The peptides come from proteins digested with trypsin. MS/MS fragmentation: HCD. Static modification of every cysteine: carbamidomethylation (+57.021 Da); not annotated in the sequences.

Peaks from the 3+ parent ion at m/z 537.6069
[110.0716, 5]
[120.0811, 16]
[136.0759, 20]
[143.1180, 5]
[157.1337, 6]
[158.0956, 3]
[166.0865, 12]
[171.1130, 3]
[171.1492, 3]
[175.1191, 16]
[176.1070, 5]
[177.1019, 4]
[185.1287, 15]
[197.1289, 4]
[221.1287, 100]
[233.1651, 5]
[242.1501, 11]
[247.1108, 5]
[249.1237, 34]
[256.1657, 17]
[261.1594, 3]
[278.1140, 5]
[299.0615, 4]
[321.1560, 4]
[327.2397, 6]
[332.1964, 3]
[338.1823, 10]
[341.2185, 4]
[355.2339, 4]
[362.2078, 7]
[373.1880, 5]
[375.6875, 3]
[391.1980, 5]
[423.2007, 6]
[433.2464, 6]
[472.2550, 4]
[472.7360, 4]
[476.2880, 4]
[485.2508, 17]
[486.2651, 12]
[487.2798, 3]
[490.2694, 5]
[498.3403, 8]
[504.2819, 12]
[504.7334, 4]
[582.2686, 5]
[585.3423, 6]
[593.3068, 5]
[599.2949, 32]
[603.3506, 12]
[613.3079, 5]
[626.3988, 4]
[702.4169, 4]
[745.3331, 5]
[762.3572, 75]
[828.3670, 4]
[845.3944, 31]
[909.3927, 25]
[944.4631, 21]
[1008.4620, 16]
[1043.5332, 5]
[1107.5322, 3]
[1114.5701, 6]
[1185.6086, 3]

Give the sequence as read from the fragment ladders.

The 3+ precursor at m/z 537.6069 corresponds to a neutral mass of 1609.799 Da.

Reading the y ions from the C-terminus, with water plus a proton (19.018) as the start:
y1 175.1191: +156.1013 = R
y2 338.1823: +163.0632 = Y
y3 485.2508: +147.0685 = F
y4 599.2949: +114.0441 = N
y5 762.3572: +163.0623 = Y
y6 909.3927: +147.0355 = M(+15.99)
y7 1008.4620: +99.0693 = V
y8 1107.5322: +99.0702 = V
Step from the last y ion to MH+: 503.27 = an unresolved gap

b series, read from the N-terminus, starting from a proton (1.007):
b2 249.1237: +248.1164 = a gap, perhaps F + T
b3 362.2078: +113.0841 = L/I
b4 433.2464: +71.0386 = A
b5 504.2819: +71.0355 = A
b6 603.3506: +99.0687 = V
b7 702.4169: +99.0663 = V

Result: [gap 248.1164]LAAVVM(ox)YNFYR, incomplete where a mass is shown. Read L as L or I.

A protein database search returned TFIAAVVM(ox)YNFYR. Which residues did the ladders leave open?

Gap 248.1164 -> TF (248.116)
Total: 1609.796 Da calculated, 1609.799 Da from the precursor.

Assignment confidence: 0.99
Fragment assignments: a2 = 221.1287, y5 = 762.3572, b2 = 249.1237, y4 = 599.2949, y6-CH4SO = 845.3944, y6 = 909.3927, y7-CH4SO = 944.4631, immonium Y = 136.0759, y3 = 485.2508, int IAA = 256.1657, immonium F = 120.0811, y7 = 1008.4620, y1 = 175.1191, int IA = 185.1287, b5 = 504.2819, b6 = 603.3506, int AAV = 242.1501, y2 = 338.1823, b3 = 362.2078, int IA-CO = 157.1337, b6-H2O = 585.3423, b4 = 433.2464, y9-CH4SO = 1114.5701, y4-NH3 = 582.2686, int AV-CO = 143.1180, int VM(ox) = 247.1108, int FI-CO = 233.1651, int YN = 278.1140, y8-CH4SO = 1043.5332, y5-NH3 = 745.3331, y7-CH4SO 2+ = 472.7360, int IAAV = 355.2339, y2-NH3 = 321.1560, y7 2+ = 504.7334, int AAVV = 341.2185, b7 = 702.4169, a5 = 476.2880, y10-CH4SO = 1185.6086, y8 = 1107.5322, int FI = 261.1594, int FIA = 332.1964, int AV = 171.1130